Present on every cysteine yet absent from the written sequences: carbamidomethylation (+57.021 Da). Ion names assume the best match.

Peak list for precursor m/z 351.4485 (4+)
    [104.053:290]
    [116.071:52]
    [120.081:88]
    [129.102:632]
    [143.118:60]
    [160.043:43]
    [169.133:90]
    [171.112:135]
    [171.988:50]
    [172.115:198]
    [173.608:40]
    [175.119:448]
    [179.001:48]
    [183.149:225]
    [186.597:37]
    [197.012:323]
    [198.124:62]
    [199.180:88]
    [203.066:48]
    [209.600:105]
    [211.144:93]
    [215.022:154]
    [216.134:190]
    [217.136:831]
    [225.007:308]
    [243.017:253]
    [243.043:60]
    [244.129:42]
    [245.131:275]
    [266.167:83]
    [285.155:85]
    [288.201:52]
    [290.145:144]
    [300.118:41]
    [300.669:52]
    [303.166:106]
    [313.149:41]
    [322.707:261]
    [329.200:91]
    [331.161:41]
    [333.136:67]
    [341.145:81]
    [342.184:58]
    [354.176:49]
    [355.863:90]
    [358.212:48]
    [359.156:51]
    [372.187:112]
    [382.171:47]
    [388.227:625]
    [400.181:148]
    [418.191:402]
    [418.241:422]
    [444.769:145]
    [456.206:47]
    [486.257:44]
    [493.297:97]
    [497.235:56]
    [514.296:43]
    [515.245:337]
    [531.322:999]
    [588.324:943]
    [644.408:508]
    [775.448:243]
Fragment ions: 175.119 y1+, 290.145 y2+, 418.241 y3+, 531.322 y4+, 266.167 y4++, 644.408 y5+, 322.707 y5++, 775.448 y6+, 388.227 y6++, 444.769 y7++, 493.297 y8++, 329.200 y8+++, 216.134 b2+, 303.166 b3+, 418.191 b4+, 209.600 b4++, 515.245 b5+, 514.296 y4-NH3+, 198.124 b2-H2O+, 285.155 b3-H2O+, 400.181 b4-H2O+, 497.235 b5-H2O+, 183.149 int. PI-CO, 203.066 int. SD, 211.144 int. PI, 217.136 int. IM-CO, 244.129 int. KD, 245.131 int. IM, 300.118 int. SDP, 313.149 int. KSD-H2O, 331.161 int. KSD, 342.184 int. PIM, 358.212 int. IML, 104.053 M immonium
Top candidate: SKSDPIMLLKDR, probability 98%
Chemical formula: C60H107N17O19S
Intensity explained: 64%
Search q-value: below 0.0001

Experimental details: Species in the dataset: Homo sapiens and Mus musculus. Proteins were digested with trypsin. The mass spectrometer was Q Exactive.